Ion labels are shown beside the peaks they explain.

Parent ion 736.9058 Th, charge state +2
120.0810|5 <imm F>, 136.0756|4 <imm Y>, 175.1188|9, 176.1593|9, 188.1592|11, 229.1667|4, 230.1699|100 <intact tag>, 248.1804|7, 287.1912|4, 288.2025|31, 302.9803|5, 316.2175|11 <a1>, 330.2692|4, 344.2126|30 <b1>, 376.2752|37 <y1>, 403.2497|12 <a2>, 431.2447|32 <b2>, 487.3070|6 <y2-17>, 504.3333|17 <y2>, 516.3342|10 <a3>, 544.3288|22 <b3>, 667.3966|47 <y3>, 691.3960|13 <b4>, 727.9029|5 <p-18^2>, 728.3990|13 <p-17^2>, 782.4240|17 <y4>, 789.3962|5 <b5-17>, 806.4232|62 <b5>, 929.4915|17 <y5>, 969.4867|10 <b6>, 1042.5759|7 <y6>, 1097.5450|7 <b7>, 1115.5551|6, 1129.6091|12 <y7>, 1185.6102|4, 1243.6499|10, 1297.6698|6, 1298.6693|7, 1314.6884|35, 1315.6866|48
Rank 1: (+229.16)-NSLFDYQK(+229.16) 99%
Elemental formula: C62[13C]8H107N13[15N]2O19
Theoretical neutral mass: 1471.8077 Da
Precursor error: -7.2 ppm
Matched intensity: 72%
Bond coverage: 7 of 7
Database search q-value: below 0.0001
Organism: Equus caballus
Residues whose order the peaks leave open: none

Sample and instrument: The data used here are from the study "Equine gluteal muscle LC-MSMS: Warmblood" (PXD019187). Sample origin: Equus caballus. Protein cleavage by trypsin. Mass spectrometer used: Q Exactive HF.